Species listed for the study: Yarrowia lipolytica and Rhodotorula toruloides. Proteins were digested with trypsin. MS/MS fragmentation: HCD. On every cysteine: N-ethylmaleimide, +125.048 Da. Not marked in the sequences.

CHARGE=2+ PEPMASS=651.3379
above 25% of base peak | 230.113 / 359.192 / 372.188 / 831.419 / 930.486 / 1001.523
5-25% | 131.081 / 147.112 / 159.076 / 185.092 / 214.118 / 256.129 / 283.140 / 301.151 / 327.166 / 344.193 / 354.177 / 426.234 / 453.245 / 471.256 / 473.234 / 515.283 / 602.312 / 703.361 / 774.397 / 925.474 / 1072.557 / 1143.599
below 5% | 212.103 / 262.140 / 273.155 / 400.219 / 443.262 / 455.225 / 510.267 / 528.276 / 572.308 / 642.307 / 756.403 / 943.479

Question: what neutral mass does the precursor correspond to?
The neutral mass is 1300.661 Da, from (m/z − 1.00728) × 2.

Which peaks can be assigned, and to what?
y1	147.112
y2	262.140
y3	359.192
y5	515.283
y6	602.312
y7	703.361
y8	774.397
y9	831.419
y10	930.486
y11	1001.523
y12	1072.557
y13	1143.599
y13++	572.308
b2	159.076
b3	230.113
b4	301.151
b5	372.188
b6	471.256
b7	528.276
b12	943.479
b3-H2O	212.103
b4-H2O	283.140
b5-H2O	354.177
b6-H2O	453.245
b7-H2O	510.267
b12-H2O	925.474
a2	131.081
a4	273.155
a5	344.193
a6	443.262
AAA internal	214.118

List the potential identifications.
SAAAAVGATSGVPDK 99%

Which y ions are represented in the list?
y1, y2, y3, y5, y6, y7, y8, y9, y10, y11, y12 and y13.